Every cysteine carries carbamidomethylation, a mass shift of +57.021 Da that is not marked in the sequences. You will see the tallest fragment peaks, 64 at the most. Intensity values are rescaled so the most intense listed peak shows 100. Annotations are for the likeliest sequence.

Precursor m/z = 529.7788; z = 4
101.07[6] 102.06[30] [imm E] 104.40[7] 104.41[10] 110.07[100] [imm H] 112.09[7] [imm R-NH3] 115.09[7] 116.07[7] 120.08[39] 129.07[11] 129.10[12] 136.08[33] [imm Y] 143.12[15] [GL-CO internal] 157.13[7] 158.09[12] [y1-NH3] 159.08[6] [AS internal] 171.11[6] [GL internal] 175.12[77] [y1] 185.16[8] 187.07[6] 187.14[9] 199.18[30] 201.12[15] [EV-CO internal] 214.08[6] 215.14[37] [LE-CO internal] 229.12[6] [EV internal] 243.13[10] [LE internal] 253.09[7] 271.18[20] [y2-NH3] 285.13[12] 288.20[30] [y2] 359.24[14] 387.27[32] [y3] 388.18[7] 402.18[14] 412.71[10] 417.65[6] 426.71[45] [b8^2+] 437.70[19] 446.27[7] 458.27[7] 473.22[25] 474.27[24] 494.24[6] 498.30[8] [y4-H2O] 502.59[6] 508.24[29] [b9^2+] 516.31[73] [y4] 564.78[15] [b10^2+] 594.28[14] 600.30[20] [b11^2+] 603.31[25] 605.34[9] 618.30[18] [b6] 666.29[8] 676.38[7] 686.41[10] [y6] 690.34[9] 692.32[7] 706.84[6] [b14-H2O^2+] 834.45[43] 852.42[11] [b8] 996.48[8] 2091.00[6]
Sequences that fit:
* RGMVSSPHYLASGSGLEVLR (0.99)
Modifications: none; Cleavages seen: 10 of 19; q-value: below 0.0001; Protein match: Glutathione hydrolase proenzyme (ggt_1, A0ABR4RG73); Measured neutral mass: 2115.086 Da; Residues the ladder does not order: R1-S6, P7-H8, S12-S14, G15-L16

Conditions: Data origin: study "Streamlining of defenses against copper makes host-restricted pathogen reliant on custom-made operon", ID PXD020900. Organism of origin: Bordetella bronchiseptica. Conditions of this sample: material: cells; medium: Stainer-Scholte medium. The enzyme used for digestion was trypsin. Spectra were acquired on Q Exactive.